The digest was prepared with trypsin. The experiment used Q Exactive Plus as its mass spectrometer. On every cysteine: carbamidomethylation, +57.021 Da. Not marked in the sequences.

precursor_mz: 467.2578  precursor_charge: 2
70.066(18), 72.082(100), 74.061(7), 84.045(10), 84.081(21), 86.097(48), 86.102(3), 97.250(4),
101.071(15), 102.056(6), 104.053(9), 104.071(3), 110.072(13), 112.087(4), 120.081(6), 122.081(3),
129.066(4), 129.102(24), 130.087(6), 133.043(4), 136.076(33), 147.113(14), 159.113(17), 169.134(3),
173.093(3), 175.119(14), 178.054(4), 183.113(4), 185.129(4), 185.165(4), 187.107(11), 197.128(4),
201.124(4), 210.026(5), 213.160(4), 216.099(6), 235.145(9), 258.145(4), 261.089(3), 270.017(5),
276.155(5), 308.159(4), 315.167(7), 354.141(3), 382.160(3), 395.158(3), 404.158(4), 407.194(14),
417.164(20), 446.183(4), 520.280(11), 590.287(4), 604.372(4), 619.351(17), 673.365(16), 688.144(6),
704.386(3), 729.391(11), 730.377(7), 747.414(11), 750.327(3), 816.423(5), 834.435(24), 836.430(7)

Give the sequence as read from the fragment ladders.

Precursor m/z 467.2578, charge 2+, neutral mass 932.501 Da.

y series, read from the C-terminus, starting from water plus a proton (19.018):
y1 147.113: +128.095 = K
y2 276.155: +129.042 = E
y3 407.194: +131.039 = M
y4 520.280: +113.086 = L/I
y5 619.351: +99.071 = V
y6 747.414: +128.063 = Q
y7 834.435: +87.021 = S
Interval from the last y ion to the full peptide (MH+): 99.07 = V

We read the b series from the N-terminus, starting from a proton (1.007):
b2 187.107: +186.100 = maybe S + V; order not shown
b3 315.167: +128.060 = Q

Answer: the peptide is VSQVIMEK, with calculated mass 932.500 Da. The steps do not tell L from I, so the letters chosen there are not shown by the ladders.

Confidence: 99%
Fragment matches: 72.082 = imm(V), 86.097 = imm(L/I), 834.435 = y7, 129.102 = y1-H2O, 84.081 = imm(K-NH3), 159.113 = a2, 619.351 = y5, 101.071 = imm(Q), 407.194 = y3, 147.113 = y1, 747.414 = y6, 520.280 = y4, 187.107 = b2, 729.391 = y6-H2O, 84.045 = imm(E-H2O), 104.053 = imm(M), 730.377 = y6-NH3, 315.167 = b3, 130.087 = y1-NH3, 102.056 = imm(E), 216.099 = internal SQ, 816.423 = y7-H2O, 276.155 = y2, 213.160 = internal VI, 185.165 = internal VI-CO, 258.145 = y2-H2O, 261.089 = internal ME